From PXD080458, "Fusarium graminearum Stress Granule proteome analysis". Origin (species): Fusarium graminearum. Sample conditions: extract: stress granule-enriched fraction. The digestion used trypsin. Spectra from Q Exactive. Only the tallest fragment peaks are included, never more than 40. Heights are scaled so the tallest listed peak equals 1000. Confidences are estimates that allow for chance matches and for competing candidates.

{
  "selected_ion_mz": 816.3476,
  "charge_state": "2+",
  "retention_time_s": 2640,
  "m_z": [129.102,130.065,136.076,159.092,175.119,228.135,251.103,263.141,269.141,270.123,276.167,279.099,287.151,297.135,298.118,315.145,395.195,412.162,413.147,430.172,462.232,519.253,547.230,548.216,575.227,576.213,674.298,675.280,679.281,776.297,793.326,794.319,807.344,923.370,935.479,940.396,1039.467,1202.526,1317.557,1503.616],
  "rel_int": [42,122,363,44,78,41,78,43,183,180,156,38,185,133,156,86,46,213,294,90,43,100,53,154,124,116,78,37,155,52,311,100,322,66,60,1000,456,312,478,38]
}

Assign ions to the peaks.
175.12 = y1+, 276.17 = y2+, 462.23 = y4+, 519.25 = y5+, 679.28 = y6+, 793.33 = y7+, 940.40 = y8+, 1039.47 = y9+, 1202.53 = y10+, 1317.56 = y11+, 315.15 = b2+, 430.17 = b3+, 776.30 = y7-NH3+, 923.37 = y8-NH3+, 297.14 = b2-H2O+, 298.12 = b2-NH3+, 412.16 = b3-H2O+, 413.15 = b3-NH3+, 575.23 = b4-H2O+, 576.21 = b4-NH3+, 674.30 = b5-H2O+, 675.28 = b5-NH3+, 287.15 = a2+, 807.34 = prec-H2O++, 251.10 = DY-CO internal, 263.14 = YV internal, 279.10 = DY internal, 136.08 = immonium Y, 159.09 = immonium W

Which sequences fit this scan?
  QWDYVFNC(+57.02)GGETR (99%)

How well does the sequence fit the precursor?
Theory gives m/z 816.3490; the error is then -1.7 ppm.

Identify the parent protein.
NAD-dependent epimerase/dehydratase domain-containing protein (FUG_LOCUS257649, A0A2H3FTY9, Gibberella zeae), residues 81 to 93.

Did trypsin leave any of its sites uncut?
No missed sites.

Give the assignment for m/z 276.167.
That's y2+ at m/z 276.167, in other words the last 2 residues (TR), charge 1+.